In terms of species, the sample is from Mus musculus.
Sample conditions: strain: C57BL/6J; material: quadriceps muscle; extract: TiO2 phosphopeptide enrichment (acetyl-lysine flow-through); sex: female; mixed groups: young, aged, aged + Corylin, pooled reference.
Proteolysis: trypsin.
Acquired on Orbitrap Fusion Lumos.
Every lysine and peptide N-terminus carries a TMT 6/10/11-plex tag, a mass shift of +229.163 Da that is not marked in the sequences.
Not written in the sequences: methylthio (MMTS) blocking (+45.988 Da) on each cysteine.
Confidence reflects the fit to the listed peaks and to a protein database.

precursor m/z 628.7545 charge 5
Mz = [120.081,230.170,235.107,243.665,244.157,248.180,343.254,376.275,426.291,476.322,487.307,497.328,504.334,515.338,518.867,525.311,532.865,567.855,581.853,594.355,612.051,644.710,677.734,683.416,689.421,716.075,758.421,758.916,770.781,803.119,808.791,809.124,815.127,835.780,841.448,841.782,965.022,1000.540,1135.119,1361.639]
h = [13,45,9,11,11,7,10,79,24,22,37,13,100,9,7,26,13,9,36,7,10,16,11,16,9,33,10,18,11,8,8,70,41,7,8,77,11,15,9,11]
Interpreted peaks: 376.275 = y1 +K, 504.334 = y2 +Q, 343.254 = b1 +L, 525.311 = b5++, 581.853 = b6++ +I, 644.710 = b11+++, 677.734 = b12+++ +V, 716.075 = b13+++ +D, 841.782 = b16+++ +FDD, 487.307 = y2-NH3, 244.157 = y2-NH3++, 426.291 = b2-H3PO4, 497.328 = b3-H3PO4, 476.322 = b5-H3PO4++, 532.865 = b6-H3PO4++, 120.081 = imm(F), 230.170 = tag ion
ID: LT[+79.9663]APKIPEGEKVDFDDIQK
ID confidence: 0.99
Mods: phosphorylation on T2; Theoretical neutral mass: 3138.7389 Da; Intensity explained: 64%; From protein: Troponin T, fast skeletal muscle (Tnnt3, Q9QZ47); Position in protein: 57-75; Neutral mass: 3138.736 Da; Stretches of unproven order: T2-K5, P7-K11, F14-D16